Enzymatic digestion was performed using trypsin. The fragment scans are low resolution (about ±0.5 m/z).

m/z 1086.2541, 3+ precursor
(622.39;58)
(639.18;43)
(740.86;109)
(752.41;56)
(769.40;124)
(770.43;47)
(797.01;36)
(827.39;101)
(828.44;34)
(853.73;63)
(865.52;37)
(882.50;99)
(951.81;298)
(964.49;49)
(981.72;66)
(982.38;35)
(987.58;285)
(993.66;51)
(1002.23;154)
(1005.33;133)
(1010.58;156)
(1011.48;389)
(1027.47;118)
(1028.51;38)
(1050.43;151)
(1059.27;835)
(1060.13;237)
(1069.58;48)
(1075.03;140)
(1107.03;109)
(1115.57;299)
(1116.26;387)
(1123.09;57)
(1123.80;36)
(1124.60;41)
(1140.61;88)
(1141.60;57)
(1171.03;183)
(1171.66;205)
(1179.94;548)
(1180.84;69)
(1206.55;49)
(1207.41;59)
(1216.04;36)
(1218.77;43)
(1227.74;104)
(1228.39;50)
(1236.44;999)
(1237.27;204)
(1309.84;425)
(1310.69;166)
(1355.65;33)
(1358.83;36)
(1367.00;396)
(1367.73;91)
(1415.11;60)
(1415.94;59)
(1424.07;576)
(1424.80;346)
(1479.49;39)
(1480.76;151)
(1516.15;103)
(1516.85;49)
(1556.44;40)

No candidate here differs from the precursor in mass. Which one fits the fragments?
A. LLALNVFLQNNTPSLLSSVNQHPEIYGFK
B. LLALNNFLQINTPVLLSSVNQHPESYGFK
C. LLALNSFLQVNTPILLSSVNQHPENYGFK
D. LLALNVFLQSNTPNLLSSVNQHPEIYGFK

Answer: B
Matched b and y ion counts: 6 for A, 22 for B, 4 for C and 6 for D.

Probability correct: 99%
Ions assigned:
b6-NH3+: 622.39
b7-NH3+: 769.40
b7-NH3+ isotope: 770.43
y14++: 797.01
y7+: 827.39
y7+ isotope: 828.44
y15++: 853.73
b8-NH3+: 882.50
y17++: 951.81
y8+: 964.49
y26+++: 987.58
y18++: 1002.23
b9-NH3+: 1010.58
b9+: 1027.47
b9+ isotope: 1028.51
y19++: 1059.27
y20++: 1115.57
b10+: 1140.61
b10+ isotope: 1141.60
y21++: 1179.94
y10+: 1206.55
y22++: 1236.44
y23++: 1309.84
b12+: 1355.65
y24++: 1367.00
y25++: 1424.07
a13+: 1424.80
y13+: 1479.49
y26++: 1480.76
y27++: 1516.15